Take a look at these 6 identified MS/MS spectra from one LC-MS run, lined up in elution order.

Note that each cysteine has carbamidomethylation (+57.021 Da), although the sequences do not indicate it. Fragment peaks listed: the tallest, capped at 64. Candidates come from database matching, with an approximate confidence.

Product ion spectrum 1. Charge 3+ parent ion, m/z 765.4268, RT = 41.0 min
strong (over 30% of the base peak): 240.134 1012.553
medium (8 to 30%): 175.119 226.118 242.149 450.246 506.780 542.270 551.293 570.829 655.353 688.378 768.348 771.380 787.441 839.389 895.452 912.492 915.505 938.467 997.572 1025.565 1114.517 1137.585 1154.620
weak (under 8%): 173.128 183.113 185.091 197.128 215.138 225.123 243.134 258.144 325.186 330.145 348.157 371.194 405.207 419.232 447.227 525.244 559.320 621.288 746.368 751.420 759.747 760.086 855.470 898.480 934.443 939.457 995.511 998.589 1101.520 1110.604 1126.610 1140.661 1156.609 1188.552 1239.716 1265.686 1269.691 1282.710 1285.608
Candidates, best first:
1) [+43.0058]-RVQDILSGIEKPQVSNIQAR: firm, 99%
Share of listed intensity explained: 68%; Measured neutral mass: 2293.259 Da; Order not fixed by the main ion series: R1-D4, L6-S7, S15-A19
Ion assignments:
- 175.119: y1+
- 688.378: y6+
- 787.441: y7+
- 915.505: y8+
- 1012.553: y9+
- 506.780: y9++
- 1140.661: y10+
- 570.829: y10++
- 1269.691: y11+
- 542.270: b4+
- 655.353: b5+
- 855.470: b7+
- 912.492: b8+
- 1025.565: b9+
- 1154.620: b10+
- 1282.710: b11+
- 898.480: y8-NH3+
- 525.244: b4-NH3+
- 751.420: b6-NH3+
- 419.232: b7-H2O++
- 1137.585: b10-NH3+
- 1265.686: b11-NH3+
- 759.747: precursor-NH3+++
- 215.138: int IE-CO
- 225.123: int IE-H2O
- 226.118: int PQ
- 240.134: int EK-H2O
- 242.149: int IQ
- 243.134: int IE
- 258.144: int EK
- 325.186: int PQV
- 760.086: precursor-NH3+++ isotope

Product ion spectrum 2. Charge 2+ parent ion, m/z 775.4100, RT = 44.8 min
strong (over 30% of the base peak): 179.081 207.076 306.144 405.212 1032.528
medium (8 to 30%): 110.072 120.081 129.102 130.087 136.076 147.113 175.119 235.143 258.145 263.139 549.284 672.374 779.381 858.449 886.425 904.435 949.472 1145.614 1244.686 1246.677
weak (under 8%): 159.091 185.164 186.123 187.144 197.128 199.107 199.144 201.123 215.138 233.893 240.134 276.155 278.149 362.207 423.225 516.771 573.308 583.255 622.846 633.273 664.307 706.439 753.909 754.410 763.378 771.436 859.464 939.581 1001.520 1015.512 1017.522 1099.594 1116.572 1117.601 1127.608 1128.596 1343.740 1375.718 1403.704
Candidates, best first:
1) [+43.0058]-YVVLPRPVCFEK: firm, 99%
Share of listed intensity explained: 76%; Measured neutral mass: 1548.805 Da; Order not fixed by the main ion series: P5-R6, P7-V8
Ion assignments:
- 147.113: y1+
- 276.155: y2+
- 423.225: y3+
- 583.255: y4+
- 779.381: y6+
- 1032.528: y8+
- 516.771: y8++
- 1145.614: y9+
- 573.308: y9++
- 1244.686: y10+
- 622.846: y10++
- 1343.740: y11+
- 672.374: y11++
- 207.076: b1+
- 306.144: b2+
- 405.212: b3+
- 771.436: b6+
- 1127.608: b9+
- 1403.704: b11+
- 129.102: y1-H2O+
- 130.087: y1-NH3+
- 258.145: y2-H2O+
- 664.307: y5-H2O+
- 1015.512: y8-NH3+
- 1128.596: y9-NH3+
- 754.410: b6-NH3+
- 179.081: a1+
- 278.149: a2+
- 1375.718: a11+
- 197.128: int PV
- 199.144: int VV
- 633.273: int PVCFE
- 120.081: Imm-F
- 136.076: Imm-Y

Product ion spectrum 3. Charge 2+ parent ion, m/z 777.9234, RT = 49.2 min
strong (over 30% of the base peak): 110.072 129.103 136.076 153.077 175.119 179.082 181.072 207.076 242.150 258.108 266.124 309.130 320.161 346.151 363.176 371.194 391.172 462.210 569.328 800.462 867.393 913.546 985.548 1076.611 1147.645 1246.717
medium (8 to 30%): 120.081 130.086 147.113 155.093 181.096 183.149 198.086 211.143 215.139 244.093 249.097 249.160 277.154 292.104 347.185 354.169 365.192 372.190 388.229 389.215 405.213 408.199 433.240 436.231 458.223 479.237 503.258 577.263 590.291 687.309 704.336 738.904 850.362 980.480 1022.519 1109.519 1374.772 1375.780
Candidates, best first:
1) [+43.0058]-HQVAYLGLLENVR: firm, 99%
Share of listed intensity explained: 46%; Measured neutral mass: 1553.832 Da; Order not fixed by the main ion series: G7-E10, N11-V12
Ion assignments:
- 175.119: y1+
- 388.229: y3+
- 800.462: y7+
- 913.546: y8+
- 1076.611: y9+
- 1147.645: y10+
- 1246.717: y11+
- 1374.772: y12+
- 181.072: b1+
- 309.130: b2+
- 408.199: b3+
- 479.237: b4+
- 292.104: b2-NH3+
- 391.172: b3-NH3+
- 462.210: b4-NH3+
- 153.077: a1+
- 244.093: int EN
- 249.160: int YL-CO
- 277.154: int YL
- 405.213: int AYLG
- 110.072: Imm-H
- 136.076: Imm-Y
- 1375.780: y12+ isotope

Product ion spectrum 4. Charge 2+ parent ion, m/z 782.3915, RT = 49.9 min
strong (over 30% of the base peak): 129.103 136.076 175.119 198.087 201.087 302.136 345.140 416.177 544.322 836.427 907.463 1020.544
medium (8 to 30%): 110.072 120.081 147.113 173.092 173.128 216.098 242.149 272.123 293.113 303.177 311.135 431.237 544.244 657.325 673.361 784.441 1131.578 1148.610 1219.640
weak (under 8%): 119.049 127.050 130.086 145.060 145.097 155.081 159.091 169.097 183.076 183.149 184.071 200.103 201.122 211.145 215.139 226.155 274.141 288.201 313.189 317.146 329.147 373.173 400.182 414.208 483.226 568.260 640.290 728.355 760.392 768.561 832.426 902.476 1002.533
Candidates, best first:
1) [+43.0058]-TAEAQLAYELQGAR: firm, 99%
Share of listed intensity explained: 78%; Measured neutral mass: 1562.768 Da; Order not fixed by the main ion series: G12-A13
Ion assignments:
- 175.119: y1+
- 303.177: y3+
- 431.237: y4+
- 544.322: y5+
- 673.361: y6+
- 836.427: y7+
- 907.463: y8+
- 1020.544: y9+
- 1148.610: y10+
- 1219.640: y11+
- 145.060: b1+
- 216.098: b2+
- 345.140: b3+
- 416.177: b4+
- 544.244: b5+
- 657.325: b6+
- 728.355: b7+
- 414.208: y4-NH3+
- 1002.533: y9-H2O+
- 1131.578: y10-NH3+
- 198.087: b2-H2O+
- 640.290: b6-NH3+
- 317.146: a3+
- 173.092: int AE-CO
- 183.076: int AE-H2O
- 200.103: int AQ
- 201.087: int AE
- 242.149: int QL
- 272.123: int AEA
- 293.113: int YE
- 311.135: int EAQ-H2O
- 313.189: int AQL
- 329.147: int EAQ
- 400.182: int AEAQ
- 136.076: Imm-Y

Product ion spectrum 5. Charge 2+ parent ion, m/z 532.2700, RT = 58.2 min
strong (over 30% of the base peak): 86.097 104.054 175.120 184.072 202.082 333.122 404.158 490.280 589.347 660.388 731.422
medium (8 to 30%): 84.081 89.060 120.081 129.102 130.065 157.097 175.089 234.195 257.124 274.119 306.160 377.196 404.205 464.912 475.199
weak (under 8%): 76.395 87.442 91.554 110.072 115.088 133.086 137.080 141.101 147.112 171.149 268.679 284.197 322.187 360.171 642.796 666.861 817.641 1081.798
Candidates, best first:
1) [+43.0058]-SAMAAVLAMR: good, 90%
Share of listed intensity explained: 72%; Measured neutral mass: 1062.525 Da; Order not fixed by the main ion series: S1-A2
Ion assignments:
- 175.120: y1+
- 306.160: y2+
- 377.196: y3+
- 490.280: y4+
- 589.347: y5+
- 660.388: y6+
- 731.422: y7+
- 202.082: b2+
- 333.122: b3+
- 404.158: b4+
- 475.199: b5+
- 360.171: y3-NH3+
- 322.187: y6-NH3++
- 184.072: b2-H2O+
- 284.197: int AVL
- 86.097: Imm-L/I
- 104.054: Imm-M

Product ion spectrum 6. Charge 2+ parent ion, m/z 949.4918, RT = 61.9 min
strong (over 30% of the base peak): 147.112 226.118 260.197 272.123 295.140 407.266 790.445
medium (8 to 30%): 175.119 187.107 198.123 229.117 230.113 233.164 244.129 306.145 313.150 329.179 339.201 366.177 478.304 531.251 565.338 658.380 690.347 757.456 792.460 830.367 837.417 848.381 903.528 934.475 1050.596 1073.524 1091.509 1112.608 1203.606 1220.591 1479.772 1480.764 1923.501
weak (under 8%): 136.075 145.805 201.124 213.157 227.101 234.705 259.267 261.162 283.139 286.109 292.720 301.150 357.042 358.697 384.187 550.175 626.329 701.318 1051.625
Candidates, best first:
1) [+43.0058]-DLFGDKEFLPQSAFLK: firm, 99%
Share of listed intensity explained: 66%; Measured neutral mass: 1896.969 Da; Order not fixed by the main ion series: D1-L2, G4-E7, P10-Q11
Ion assignments:
- 147.112: y1+
- 260.197: y2+
- 407.266: y3+
- 478.304: y4+
- 565.338: y5+
- 790.445: y7+
- 903.528: y8+
- 1050.596: y9+
- 1479.772: y13+
- 272.123: b2+
- 848.381: b7+
- 701.318: b6-H2O+
- 830.367: b7-H2O+
- 1091.509: b9-NH3+
- 244.129: a2+
- 198.123: int PQ-CO
- 226.118: int PQ
- 233.164: int LF-CO
- 261.162: int LF
- 295.140: int PQS-H2O
- 301.150: int GDK
- 306.145: int SAF
- 313.150: int PQS
- 339.201: int LPQ
- 384.187: int PQSA
- 1480.764: y13+ isotope

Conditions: Sample from Homo sapiens. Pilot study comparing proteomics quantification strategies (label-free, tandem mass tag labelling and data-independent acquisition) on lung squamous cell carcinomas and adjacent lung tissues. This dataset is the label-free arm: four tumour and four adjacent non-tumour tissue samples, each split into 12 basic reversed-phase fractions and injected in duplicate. Sample conditions: material: lung tissue; clinical group: lung squamous cell carcinoma tumor; method: label-free LC-MS/MS, Q Exactive, basic reversed-phase fractionation; fraction: bRPLC fraction 07. Digestion protease: trypsin. Fragmentation = HCD.